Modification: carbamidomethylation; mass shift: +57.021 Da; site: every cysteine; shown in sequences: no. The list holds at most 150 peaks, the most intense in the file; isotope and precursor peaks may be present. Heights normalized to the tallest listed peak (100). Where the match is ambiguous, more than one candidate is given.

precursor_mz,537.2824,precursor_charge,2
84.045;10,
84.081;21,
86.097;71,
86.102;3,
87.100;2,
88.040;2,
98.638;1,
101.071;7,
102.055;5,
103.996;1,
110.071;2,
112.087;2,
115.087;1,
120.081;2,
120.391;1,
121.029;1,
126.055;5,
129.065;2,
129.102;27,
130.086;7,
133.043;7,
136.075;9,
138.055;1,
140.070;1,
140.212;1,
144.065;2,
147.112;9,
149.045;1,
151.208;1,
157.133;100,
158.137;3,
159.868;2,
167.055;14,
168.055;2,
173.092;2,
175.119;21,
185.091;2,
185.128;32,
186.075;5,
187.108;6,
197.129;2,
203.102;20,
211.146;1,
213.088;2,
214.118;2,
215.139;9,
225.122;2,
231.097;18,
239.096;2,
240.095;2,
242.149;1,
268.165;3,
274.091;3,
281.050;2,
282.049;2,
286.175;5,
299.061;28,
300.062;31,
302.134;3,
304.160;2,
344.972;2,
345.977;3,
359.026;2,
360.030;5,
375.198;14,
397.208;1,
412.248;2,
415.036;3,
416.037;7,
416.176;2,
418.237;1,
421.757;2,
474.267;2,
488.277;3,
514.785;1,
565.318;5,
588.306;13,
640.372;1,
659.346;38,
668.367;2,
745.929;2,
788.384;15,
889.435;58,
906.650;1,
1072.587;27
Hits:
* AITEANVAER - 0.99
Modifications: none
Error: -1.0 ppm
Bonds covered: 8 of 9
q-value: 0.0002
Residues the ladder does not order: A1-I2
Assignments: a2+ (157.13) | imm L/I (86.10) | y8+ (889.44) | y6+ (659.35) | b2+ (185.13) | y1+ (175.12) | TE-CO internal (203.10) | TE internal (231.10) | y7+ (788.38) | y3+ (375.20) | y5+ (588.31) | imm E-H2O (84.05) | IT internal (215.14) | imm E (102.06) | b3+ (286.18) | b3-H2O+ (268.17) | a2+ M+1 (158.14) | TEA internal (302.13) | y2+ (304.16) | IT-H2O internal (197.13) | y4+ (474.27) | NV internal (214.12) | imm R-NH3 (112.09) | imm L/I M+1 (87.10) | TEAN internal (416.18) | TE-H2O internal (213.09) | b4-H2O+ (397.21)

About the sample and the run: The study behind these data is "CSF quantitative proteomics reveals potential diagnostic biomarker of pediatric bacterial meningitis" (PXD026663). Taxon: Homo sapiens. The sample: material: cerebrospinal fluid. Protein digestion was performed with trypsin. These spectra were measured on Q Exactive. Note that fragments of known charge are reported as if singly charged.